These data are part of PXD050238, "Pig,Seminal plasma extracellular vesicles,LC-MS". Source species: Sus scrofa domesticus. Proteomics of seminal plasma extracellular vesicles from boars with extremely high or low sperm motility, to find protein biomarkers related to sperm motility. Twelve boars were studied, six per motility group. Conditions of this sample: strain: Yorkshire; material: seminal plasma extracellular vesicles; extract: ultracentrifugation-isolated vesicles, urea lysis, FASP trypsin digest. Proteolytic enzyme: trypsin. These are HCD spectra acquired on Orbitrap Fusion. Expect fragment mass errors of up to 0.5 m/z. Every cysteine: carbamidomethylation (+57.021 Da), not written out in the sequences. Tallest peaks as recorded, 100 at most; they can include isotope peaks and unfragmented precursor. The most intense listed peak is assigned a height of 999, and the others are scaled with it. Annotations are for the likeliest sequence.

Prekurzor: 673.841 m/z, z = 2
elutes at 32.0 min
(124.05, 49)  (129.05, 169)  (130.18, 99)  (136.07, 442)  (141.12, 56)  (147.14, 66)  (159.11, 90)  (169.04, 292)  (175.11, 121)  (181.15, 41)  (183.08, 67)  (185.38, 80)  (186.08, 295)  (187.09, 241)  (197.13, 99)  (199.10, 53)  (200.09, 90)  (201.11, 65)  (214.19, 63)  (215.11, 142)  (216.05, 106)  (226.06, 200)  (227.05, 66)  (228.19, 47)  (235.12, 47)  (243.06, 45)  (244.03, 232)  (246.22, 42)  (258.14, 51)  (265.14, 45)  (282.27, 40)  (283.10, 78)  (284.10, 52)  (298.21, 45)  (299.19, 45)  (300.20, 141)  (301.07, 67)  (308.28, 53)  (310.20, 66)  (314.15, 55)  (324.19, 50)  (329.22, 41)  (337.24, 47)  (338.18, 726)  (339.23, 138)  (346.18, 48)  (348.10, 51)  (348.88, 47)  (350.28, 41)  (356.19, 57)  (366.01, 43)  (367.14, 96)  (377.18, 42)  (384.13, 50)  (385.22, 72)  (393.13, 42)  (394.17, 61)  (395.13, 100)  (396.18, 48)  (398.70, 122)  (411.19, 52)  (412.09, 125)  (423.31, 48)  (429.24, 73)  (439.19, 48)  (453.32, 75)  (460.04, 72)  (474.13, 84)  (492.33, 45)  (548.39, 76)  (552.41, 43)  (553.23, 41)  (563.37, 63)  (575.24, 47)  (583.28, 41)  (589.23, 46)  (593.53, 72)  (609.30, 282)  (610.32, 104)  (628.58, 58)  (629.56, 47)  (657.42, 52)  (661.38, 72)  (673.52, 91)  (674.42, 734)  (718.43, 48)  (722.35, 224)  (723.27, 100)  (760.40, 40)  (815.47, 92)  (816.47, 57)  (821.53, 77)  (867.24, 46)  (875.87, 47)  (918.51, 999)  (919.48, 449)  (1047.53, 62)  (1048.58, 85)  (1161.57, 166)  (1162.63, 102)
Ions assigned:
175.11,y1 +R
338.18,y2 +Y
453.32,y3 +D
552.41,y4 +V
609.30,y5 +G
722.35,y6 +L
821.53,y7 +V
918.51,y8 +P
1047.53,y9 +E
1161.57,y10 +N
186.08,b2 +GQ
300.20,b3 +N
429.24,b4 +E
169.04,b2-NH3
283.10,b3-NH3
412.09,b4-NH3
136.07,Y immonium
610.32,y5 13C
723.27,y6 13C
919.48,y8 13C
1162.63,y10 13C
Sequence: GQNEPVLGVDYR - 99%
Matched intensity: 45%
Residues the ladder does not order: G1-Q2